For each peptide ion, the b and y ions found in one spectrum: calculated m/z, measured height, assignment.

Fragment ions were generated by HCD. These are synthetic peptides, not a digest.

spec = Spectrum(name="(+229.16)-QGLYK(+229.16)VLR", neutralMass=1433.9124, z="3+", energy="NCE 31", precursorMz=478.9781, data=[(175.119, 80, "y1"), (288.203, 3, "y2"), (358.229, 10, "b1"), (387.271, 2, "y3"), (415.250, 8, "b2"), (454.300, 6, "y5^2+"), (510.842, 7, "y6^2+"), (524.831, 80, "b5^2+"), (528.334, 17, "b3"), (539.353, 25, "y7^2+"), (574.366, 100, "b6^2+"), (630.908, 94, "b7^2+"), (691.398, 3, "b4"), (1077.698, 3, "y7")])

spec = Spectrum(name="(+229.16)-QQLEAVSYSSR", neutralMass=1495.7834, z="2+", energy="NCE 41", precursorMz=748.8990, data=[(175.119, 80, "y1"), (262.151, 20, "y2"), (349.183, 18, "y3"), (358.229, 99, "b1"), (486.287, 97, "b2"), (512.246, 16, "y4"), (570.288, 3, "y10^2+"), (599.278, 21, "y5"), (599.371, 45, "b3"), (698.347, 13, "y6"), (728.414, 100, "b4"), (769.384, 49, "y7"), (799.451, 87, "b5"), (898.520, 18, "b6"), (985.552, 15, "b7"), (1011.511, 22, "y9"), (1139.569, 18, "y10"), (1148.615, 1, "b8"), (1322.679, 11, "b10")])

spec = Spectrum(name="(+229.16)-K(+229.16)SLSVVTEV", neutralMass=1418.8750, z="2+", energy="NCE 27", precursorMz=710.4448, data=[(247.129, 3, "y2"), (348.177, 8, "y3"), (437.792, 6, "b4^2+"), (447.245, 2, "y4"), (487.326, 35, "b5^2+"), (536.860, 73, "b6^2+"), (587.384, 62, "b7^2+"), (651.905, 100, "b8^2+"), (787.544, 2, "b3"), (874.576, 4, "b4"), (973.645, 8, "b5"), (1072.713, 11, "b6"), (1173.761, 3, "b7")])

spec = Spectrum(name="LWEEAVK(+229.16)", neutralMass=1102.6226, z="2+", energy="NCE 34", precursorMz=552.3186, data=[(300.171, 44, "b2"), (376.276, 85, "y1"), (475.344, 40, "y2"), (546.381, 51, "y3"), (675.424, 63, "y4"), (804.466, 100, "y5")])